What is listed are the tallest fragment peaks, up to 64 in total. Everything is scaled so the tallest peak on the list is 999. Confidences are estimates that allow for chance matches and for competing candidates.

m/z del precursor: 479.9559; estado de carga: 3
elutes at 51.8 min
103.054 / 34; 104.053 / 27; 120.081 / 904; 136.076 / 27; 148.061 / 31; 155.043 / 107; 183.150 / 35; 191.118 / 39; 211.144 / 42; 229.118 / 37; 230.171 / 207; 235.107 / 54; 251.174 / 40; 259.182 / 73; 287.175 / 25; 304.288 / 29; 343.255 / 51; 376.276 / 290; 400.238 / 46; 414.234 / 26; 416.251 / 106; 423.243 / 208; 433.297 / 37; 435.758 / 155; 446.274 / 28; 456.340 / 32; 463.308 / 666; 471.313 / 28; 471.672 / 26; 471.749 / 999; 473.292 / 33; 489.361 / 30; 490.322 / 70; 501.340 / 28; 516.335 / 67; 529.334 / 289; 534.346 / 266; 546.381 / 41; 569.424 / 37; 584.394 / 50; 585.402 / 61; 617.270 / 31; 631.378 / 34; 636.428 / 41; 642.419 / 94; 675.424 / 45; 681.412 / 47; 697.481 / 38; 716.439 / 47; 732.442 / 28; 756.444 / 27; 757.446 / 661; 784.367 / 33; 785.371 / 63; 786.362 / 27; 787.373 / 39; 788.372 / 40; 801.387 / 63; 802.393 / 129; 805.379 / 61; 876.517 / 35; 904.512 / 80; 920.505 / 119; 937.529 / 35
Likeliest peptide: (tmt)-WLLDFASK(tmt) 99%
Modifications: a TMT 6/10/11-plex tag on the N-terminus and a TMT 6/10/11-plex tag on K8
Molecular formula: C64[13C]8H110N12[15N]2O16
Monoisotopic mass: 1436.8433 Da
Precursor error: +1.8 ppm
Share of listed intensity explained: 52%
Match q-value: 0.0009
Protein: Long-chain-fatty-acid--CoA ligase 1 (Acsl1, P18163)
Taxon: Rattus norvegicus
Neutral mass: 1436.846 Da
Peak labels:
- Imm-F, 120.081
- y2, 463.308
- b4, 757.446
- y1, 376.276
- b2, 529.334
- y3, 534.346
- tag ion, 230.171
- b1, 416.251
- b3, 642.419
- b5, 904.512
- y3-H2O, 516.335
- y4, 681.412
- LD internal, 229.118
- a5, 876.517
- a2, 501.340

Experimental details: Material from Rattus norvegicus was analysed. Sample conditions: material: adenohypophysis; multiplexed conditions: negative control and GnRH (gonadorelin) treated. The proteins had been digested by trypsin. Measured on Q Exactive HF (HCD).